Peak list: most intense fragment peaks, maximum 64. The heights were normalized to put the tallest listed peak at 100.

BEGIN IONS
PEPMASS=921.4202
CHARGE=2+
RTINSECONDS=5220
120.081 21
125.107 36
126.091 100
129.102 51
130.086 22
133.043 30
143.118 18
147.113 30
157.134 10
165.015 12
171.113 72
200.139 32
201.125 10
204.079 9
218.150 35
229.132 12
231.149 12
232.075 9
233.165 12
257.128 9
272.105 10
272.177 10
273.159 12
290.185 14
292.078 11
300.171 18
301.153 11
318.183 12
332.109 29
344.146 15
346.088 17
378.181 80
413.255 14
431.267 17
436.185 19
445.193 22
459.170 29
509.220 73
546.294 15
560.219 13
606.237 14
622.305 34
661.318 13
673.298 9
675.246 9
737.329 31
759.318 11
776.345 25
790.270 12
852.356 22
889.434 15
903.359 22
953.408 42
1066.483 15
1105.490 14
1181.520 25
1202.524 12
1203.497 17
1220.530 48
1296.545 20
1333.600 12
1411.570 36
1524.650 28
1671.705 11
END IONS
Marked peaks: 147.113 = y1 +K; 218.150 = y2 +A; 378.181 = y3 +C[Carbamidomethyl]; 509.220 = y4 +M; 622.305 = y5 +I; 737.329 = y6 +D; 852.356 = y7 +D; 953.408 = y8 +T; 1066.483 = y9 +I; 1181.520 = y10 +D; 1296.545 = y11 +D; 1411.570 = y12 +D; 1524.650 = y13 +L; 1671.705 = y14 +F; 171.113 = b1 +[Acetyl]-K; 318.183 = b2 +F; 431.267 = b3 +L; 546.294 = b4 +D; 661.318 = b5 +D; 776.345 = b6 +D; 889.434 = b7 +I; 1105.490 = b9 +TD; 1220.530 = b10 +D; 1333.600 = b11 +I; 129.102 = y1-H2O; 130.086 = y1-NH3; 200.139 = y2-H2O; 201.125 = y2-NH3; 300.171 = b2-H2O; 301.153 = b2-NH3; 413.255 = b3-H2O; 759.318 = b6-NH3; 1202.524 = b10-H2O; 1203.497 = b10-NH3; 143.118 = a1; 290.185 = a2; 204.079 = int. C[Carbamidomethyl]A-CO; 232.075 = int. C[Carbamidomethyl]A; 292.078 = int. MC[Carbamidomethyl]; 332.109 = int. TDD; 344.146 = int. LDD; 346.088 = int. DDD; 445.193 = int. DDIT; 459.170 = int. LDDD; 120.081 = Imm-F; 133.043 = Imm-C(cam)
Best match: [Acetyl]-KFLDDDITDDIMC[Carbamidomethyl]AK - 99%
PTMs: acetylation on the N-terminus and carbamidomethylation on C13 | Formula: C78H124N18O29S2 | Mass error: +1.9 ppm | Source protein: Alpha-lactalbumin (LALBA, P00709) | Protein positions: 98-112 | Residues the ladder does not order: none

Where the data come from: Taxonomy: Homo sapiens. The spectra were recorded with HCD fragmentation.